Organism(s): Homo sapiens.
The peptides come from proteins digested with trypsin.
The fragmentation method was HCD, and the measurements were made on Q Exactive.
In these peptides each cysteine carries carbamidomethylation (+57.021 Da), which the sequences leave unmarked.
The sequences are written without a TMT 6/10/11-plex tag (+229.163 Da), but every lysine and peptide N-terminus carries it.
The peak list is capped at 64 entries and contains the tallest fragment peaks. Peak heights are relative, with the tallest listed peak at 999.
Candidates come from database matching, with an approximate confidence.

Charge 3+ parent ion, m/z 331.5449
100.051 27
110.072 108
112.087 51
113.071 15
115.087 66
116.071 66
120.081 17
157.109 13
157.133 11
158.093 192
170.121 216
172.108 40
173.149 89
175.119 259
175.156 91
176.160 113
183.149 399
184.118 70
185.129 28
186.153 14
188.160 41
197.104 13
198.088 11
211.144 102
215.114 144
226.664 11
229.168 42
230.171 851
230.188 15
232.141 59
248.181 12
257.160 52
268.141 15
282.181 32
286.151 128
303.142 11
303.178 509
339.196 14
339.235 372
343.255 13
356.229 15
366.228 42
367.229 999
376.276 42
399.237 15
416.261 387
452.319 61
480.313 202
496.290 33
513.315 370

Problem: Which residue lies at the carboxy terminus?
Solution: Arginine [R].

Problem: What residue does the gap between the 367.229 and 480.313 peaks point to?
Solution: Gap: 113.084 | Match: leucine or isoleucine (L/I) | Residue mass: 113.084

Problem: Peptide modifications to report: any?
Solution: Nope.

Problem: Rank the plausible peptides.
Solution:
* HIPIAGR (95%)

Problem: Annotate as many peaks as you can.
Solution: 110.072 Imm-H; 112.087 Imm-R-NH3; 157.109 y1-H2O; 157.133 internal-IA-CO; 158.093 y1-NH3; 175.119 y1; 183.149 internal-IP-CO; 184.118 b1++; 185.129 internal-IA; 211.144 internal-IP; 215.114 y2-NH3; 230.171 tag ion; 232.141 y2; 257.160 y5++; 282.181 internal-PIA; 286.151 y3-NH3; 303.178 y3; 339.235 a1; 367.229 b1; 399.237 y4-NH3; 416.261 y4; 452.319 a2; 480.313 b2; 496.290 y5-NH3; 513.315 y5

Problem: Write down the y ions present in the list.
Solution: y1, y2, y3, y4 and y5.

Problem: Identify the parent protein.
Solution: Actin-related protein 3C (ACTR3C, Q9C0K3), residues 63 to 69; the same sequence is also encoded elsewhere (other genes: 3).

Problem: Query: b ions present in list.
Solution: b1 and b2.